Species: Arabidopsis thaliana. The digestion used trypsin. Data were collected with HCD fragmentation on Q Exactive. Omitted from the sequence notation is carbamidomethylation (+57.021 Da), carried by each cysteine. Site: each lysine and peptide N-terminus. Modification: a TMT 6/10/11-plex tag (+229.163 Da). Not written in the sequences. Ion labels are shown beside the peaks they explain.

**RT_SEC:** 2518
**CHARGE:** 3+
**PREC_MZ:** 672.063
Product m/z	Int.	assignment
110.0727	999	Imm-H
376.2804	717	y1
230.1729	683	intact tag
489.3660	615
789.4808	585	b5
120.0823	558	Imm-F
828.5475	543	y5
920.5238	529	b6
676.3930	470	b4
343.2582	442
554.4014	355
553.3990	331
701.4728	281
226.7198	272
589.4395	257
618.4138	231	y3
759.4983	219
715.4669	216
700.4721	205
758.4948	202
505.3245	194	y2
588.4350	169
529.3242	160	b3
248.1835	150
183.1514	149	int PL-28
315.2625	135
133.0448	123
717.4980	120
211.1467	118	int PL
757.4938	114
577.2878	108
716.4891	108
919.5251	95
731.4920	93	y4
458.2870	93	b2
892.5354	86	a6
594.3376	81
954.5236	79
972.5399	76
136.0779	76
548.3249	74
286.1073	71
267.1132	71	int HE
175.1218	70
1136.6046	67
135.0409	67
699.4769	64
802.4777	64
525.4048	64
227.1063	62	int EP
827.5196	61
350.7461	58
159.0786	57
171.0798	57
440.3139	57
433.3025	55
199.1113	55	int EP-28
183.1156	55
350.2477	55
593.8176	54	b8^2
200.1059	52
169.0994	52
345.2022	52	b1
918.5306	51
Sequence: DIAFLMHEPLLEK (confidence 0.99)
PTMs: only the fixed ones | Theoretical neutral mass: 2013.1375 Da | Intensity explained: 52% | Bond coverage: 11 of 12 | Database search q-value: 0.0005 | Order taken from the database: H7-E8